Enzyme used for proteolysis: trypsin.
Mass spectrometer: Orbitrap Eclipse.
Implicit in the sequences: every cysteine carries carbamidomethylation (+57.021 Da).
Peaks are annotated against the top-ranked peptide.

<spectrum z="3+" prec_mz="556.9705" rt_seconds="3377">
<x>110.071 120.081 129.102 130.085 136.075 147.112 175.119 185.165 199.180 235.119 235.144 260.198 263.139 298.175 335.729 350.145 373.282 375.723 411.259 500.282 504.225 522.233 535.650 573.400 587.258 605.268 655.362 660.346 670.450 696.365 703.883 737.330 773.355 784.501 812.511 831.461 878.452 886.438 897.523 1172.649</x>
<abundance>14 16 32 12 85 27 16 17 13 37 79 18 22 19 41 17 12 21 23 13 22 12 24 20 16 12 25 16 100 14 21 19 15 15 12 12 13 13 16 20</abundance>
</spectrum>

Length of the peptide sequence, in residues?
Peptide length = 15 residues.

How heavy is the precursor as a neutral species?
Using (m/z − 1.00728) × 3, the mass is 1667.890 Da.

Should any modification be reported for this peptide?
Nope.

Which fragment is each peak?
147.11 y1 +K
260.20 y2 +L
373.28 y3 +L
573.40 y5 +SL
670.45 y6 +P
335.73 y6^2+
784.50 y7 +N
1172.65 y11
655.36 y12^2+ +H
703.88 y13^2+ +P
263.14 b2 +YV
129.10 y1-H2O
130.09 y1-NH3
235.14 a2
235.12 internal PH
298.18 internal PSL
350.15 internal PHD
411.26 internal PSLL
522.23 internal PHDAT
110.07 immonium H
136.08 immonium Y

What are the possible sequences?
YVPHDATTNPSLLLK
Confidence: 0.99

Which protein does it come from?
transaldolase (TGME49_229360, S8F088), residues 238 to 252.

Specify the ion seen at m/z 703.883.
What appears at m/z 703.883 is y13^2+, namely the last 13 residues (PHDATTNPSLLLK), charge 2+.